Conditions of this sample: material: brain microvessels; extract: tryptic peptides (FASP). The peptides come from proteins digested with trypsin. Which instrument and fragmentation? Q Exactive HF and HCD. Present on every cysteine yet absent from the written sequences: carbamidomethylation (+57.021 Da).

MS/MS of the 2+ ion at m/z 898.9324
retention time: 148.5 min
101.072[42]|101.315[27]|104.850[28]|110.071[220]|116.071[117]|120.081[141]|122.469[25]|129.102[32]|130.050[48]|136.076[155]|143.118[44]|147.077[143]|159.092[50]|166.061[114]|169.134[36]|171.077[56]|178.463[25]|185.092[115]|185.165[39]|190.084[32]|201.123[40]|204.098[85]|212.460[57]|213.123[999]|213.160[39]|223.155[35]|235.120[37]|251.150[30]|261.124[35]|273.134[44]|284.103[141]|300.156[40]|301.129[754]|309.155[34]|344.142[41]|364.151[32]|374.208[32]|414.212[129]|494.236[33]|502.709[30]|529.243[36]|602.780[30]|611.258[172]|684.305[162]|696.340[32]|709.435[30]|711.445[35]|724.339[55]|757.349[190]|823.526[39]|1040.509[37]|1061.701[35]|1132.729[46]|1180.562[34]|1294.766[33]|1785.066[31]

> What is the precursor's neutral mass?
From (m/z − 1.00728) × 2 we get 1795.850 Da.

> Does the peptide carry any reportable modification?
No reportable modification.

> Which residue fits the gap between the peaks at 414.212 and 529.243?
A gap of 115.031 fits aspartate (D), residue mass 115.027.

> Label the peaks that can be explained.
* 147.077 = y1 +Q
* 204.098 = y2 +G
* 1040.509 = y9
* 301.129 = b2 +YH
* 414.212 = b3 +I
* 529.243 = b4 +D
* 757.349 = b6 +LD
* 684.305 = b11++
* 130.050 = y1-NH3
* 300.156 = y3-NH3
* 273.134 = a2
* 223.155 = int. HI-CO
* 235.120 = int. PH
* 251.150 = int. HI
* 344.142 = int. DLD
* 611.258 = int. PHFND
* 724.339 = int. PHFNDI
* 101.072 = Q immonium
* 110.071 = H immonium
* 120.081 = F immonium
* 136.076 = Y immonium

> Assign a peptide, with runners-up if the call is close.
YHIDLDPHFNDILGQ, probability 99%

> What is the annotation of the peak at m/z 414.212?
Identity of m/z 414.212: b3 - the first 3 residues (YHI), charge 1+.